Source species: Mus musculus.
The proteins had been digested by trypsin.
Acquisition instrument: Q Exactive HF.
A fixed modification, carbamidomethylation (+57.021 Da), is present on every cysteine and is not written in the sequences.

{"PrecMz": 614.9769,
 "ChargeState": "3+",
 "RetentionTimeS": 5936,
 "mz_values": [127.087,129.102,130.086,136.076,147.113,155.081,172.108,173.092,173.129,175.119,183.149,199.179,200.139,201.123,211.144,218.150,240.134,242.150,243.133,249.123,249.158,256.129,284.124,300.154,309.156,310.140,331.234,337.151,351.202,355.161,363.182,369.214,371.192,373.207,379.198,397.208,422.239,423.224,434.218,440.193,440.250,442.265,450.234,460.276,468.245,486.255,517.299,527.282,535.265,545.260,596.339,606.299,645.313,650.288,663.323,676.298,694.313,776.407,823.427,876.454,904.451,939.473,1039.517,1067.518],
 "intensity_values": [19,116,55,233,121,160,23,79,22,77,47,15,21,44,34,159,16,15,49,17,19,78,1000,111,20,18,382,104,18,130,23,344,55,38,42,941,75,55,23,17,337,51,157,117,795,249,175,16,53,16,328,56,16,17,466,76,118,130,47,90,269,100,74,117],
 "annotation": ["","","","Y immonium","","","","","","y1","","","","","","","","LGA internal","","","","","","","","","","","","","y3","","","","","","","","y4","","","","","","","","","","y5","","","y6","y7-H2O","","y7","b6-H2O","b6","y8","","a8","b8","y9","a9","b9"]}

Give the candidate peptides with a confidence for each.
DRYASTPLYLGATAGMR
Match confidence: 0.99
Other candidates: -

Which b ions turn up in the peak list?
b6, b8 and b9.

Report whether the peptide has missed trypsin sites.
No cut occurred after R2, so the count is 1.

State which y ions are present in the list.
y1, y3, y4, y5, y6, y7, y8 and y9.

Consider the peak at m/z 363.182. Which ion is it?
The ion y3 gives the peak at m/z 363.182; it corresponds to the last 3 residues (GMR), charge 1+.